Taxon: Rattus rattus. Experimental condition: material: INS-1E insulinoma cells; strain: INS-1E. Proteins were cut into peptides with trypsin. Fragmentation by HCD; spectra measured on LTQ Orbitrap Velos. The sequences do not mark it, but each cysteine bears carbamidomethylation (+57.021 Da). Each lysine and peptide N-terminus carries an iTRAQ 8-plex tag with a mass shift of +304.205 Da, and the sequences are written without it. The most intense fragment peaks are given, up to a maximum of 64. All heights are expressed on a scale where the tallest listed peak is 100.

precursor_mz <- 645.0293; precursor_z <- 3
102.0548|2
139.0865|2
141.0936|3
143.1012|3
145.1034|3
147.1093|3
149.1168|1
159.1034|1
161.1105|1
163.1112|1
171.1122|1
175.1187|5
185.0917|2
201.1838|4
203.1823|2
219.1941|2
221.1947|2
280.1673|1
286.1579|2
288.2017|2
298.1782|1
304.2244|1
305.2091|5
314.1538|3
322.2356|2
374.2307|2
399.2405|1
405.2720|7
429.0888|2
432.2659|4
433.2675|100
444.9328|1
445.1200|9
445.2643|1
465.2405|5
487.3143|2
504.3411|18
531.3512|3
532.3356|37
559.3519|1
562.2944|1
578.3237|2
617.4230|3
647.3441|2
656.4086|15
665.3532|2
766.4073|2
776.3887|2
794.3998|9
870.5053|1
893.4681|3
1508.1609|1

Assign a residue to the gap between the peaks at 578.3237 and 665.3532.
Gap of 87.0295 observed, consistent with residue mass 87.0320 for serine (S).

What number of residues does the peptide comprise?
Residue count: 15.

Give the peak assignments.
102.0548: immonium E
175.1187: y1+
305.2091: cleaved tag
465.2405: b1+
559.3519: y5+
578.3237: b2+
647.3441: b3-H2O+
656.4086: y6+
665.3532: b3+
766.4073: a4+
776.3887: b4-H2O+
794.3998: b4+
870.5053: y8+
893.4681: b5+

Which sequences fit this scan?
CLSEVVAVDPSILAR
Chance of being right: 99%